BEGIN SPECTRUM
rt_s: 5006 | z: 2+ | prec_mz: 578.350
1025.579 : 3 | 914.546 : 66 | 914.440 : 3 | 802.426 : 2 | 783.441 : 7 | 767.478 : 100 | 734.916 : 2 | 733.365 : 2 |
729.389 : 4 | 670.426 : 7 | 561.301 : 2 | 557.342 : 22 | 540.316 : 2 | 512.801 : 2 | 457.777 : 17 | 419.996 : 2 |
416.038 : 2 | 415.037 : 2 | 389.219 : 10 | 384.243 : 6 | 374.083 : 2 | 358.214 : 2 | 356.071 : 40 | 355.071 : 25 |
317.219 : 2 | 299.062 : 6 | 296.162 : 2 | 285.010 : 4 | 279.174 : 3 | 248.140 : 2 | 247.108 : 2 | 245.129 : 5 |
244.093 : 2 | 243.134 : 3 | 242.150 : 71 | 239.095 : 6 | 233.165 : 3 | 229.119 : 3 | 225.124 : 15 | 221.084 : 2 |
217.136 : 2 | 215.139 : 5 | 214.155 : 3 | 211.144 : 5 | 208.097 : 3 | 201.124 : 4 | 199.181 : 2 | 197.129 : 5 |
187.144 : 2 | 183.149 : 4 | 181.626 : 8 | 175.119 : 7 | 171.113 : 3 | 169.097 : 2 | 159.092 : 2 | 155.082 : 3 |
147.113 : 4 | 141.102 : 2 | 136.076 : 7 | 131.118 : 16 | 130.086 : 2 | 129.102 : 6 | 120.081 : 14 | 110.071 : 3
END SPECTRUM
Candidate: LQFPLPTALR, 99%
Theoretical neutral mass: 1154.6812 Da; Explained intensity: 64%; Bond coverage: 5 of 9; Measured neutral mass: 1154.685 Da; Stretches of unproven order: L1-Q2, P6-L9
Fragment assignments: 120.08 = imm. F, 175.12 = y(1), 183.15 = PL-CO internal, 211.14 = PL internal, 214.16 = a(2), 217.14 = FP-CO internal, 225.12 = b(2)-NH3, 242.15 = b(2), 245.13 = FP internal, 279.17 = y(5)^2+, 358.21 = FPL internal, 384.24 = y(7)^2+, 389.22 = b(3), 457.78 = y(8)^2+, 512.80 = y(9)-H2O^2+, 540.32 = y(5)-NH3, 557.34 = y(5), 670.43 = y(6), 767.48 = y(7), 914.55 = y(8), 1025.58 = y(9)-NH3

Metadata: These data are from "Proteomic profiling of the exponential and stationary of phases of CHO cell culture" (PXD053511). In terms of species, the sample is from Cricetulus griseus. A non-antibody-producing CHO-K1GS cell line was grown in shake flasks to compare the proteome of exponential and stationary growth phases. Cells were harvested at 96 h (exponential, n = 4 flasks) and at 168 h (stationary, n = 4 flasks) after seeding. Recorded for this sample: strain: CHO-K1GS (non-antibody producing); material: cell pellet; medium: CD FortiCHO with 4 mM L-glutamine; treatment: cycloheximide before harvest; dose: 100 µg/ml for 5 min; time: 96 h (exponential phase). Proteolytic enzyme: trypsin. MS instrument: Orbitrap Eclipse | fragmentation: HCD.